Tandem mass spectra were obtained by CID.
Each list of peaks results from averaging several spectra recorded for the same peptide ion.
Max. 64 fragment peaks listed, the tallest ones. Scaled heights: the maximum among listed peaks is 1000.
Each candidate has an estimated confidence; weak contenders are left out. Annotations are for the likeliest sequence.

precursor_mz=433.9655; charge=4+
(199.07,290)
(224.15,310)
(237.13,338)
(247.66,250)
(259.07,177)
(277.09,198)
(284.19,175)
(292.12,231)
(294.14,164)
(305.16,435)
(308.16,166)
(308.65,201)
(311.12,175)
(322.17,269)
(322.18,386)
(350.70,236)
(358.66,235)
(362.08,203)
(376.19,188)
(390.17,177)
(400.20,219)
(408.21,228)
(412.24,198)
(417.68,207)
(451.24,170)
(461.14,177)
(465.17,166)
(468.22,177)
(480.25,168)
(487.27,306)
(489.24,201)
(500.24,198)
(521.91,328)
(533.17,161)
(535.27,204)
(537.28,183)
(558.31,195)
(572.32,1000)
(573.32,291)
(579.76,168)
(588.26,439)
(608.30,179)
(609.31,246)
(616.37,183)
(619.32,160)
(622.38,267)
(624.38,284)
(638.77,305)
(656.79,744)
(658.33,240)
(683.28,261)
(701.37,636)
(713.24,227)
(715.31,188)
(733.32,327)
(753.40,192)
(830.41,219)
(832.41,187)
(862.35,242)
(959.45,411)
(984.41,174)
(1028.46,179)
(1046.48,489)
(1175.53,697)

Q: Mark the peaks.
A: 305.16 is y2-NH3; 322.18 is y2; 487.27 is internal-VHLH; 558.31 is b5; 572.32 is y4; 573.32 is y4 13C; 588.26 is y9++; 656.79 is y10++; 701.37 is y5; 830.41 is y6; 959.45 is y7; 1028.46 is y8-H2O; 1046.48 is y8; 1175.53 is y9

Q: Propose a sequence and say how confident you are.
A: AVHLHESEEEHIFR (prob. 99%)

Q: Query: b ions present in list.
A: b5.

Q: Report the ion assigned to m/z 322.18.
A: The ion observed at m/z 322.18 is y2. It represents the last 2 residues (FR), charge 1+.

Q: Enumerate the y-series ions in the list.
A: y2, y4, y5, y6, y7, y8, y9 and y10.

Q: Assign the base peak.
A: It is y4 at m/z 572.32: the last 4 residues (HIFR), charge 1+.